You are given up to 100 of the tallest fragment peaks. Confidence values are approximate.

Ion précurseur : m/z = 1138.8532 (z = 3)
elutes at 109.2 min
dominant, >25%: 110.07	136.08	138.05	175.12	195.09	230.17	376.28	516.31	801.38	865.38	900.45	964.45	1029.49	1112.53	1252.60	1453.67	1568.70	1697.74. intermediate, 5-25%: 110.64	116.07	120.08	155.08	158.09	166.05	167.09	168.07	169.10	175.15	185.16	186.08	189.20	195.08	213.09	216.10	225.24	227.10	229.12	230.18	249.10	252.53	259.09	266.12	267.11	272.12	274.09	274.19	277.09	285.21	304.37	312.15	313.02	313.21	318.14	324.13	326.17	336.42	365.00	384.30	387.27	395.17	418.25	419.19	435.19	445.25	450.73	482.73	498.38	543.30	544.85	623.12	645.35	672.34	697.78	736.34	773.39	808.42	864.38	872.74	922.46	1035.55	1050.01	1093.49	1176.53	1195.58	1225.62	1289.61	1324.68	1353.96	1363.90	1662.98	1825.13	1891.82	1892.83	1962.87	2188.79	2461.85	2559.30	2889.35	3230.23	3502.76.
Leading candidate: (tmt)-M(ox)TEEEVEM(ox)LVAGHEDSNGC(cam)INYEELVR
Match probability: 99%
Modified residues: a TMT 6/10/11-plex tag on the N-terminus, oxidation on M1, oxidation on M8 and carbamidomethylation on C19
Theoretical neutral mass: 3413.5264 Da
Explained intensity: 57%
Bonds covered: 19 of 26
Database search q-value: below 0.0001
Species: Homo sapiens
Measured neutral mass: 3413.538 Da
Ions assigned:
* 110.07 = H immonium
* 136.08 = Y immonium
* 158.09 = y(1)-NH3
* 175.12 = y(1)
* 230.17 = tag ion
* 266.12 = int. AGH
* 274.19 = y(2)
* 324.13 = int. GHE
* 387.27 = y(3)
* 395.17 = int. AGHE
* 516.31 = y(4)
* 543.30 = b(3)-CH4SO
* 645.35 = y(5)
* 672.34 = b(4)-CH4SO
* 736.34 = b(4)
* 801.38 = b(5)-CH4SO
* 808.42 = y(6)
* 865.38 = b(5)
* 900.45 = b(6)-CH4SO
* 922.46 = y(7)
* 964.45 = b(6)
* 1029.49 = b(7)-CH4SO
* 1035.55 = y(8)
* 1093.49 = b(7)
* 1176.53 = b(8)-CH4SO
* 1195.58 = y(9)
* 1252.60 = y(10)
* 1289.61 = b(9)-CH4SO
* 1453.67 = y(12)
* 1568.70 = y(13)
* 1697.74 = y(14)
* 1891.82 = y(16)
* 1892.83 = y(16)+i
* 1962.87 = y(17)

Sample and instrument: This one is from Homo sapiens. The sample: run type: fraction series; material: cells; fraction: 2. Protease: trypsin. Note that the data were acquired on Q Exactive HF with HCD fragmentation.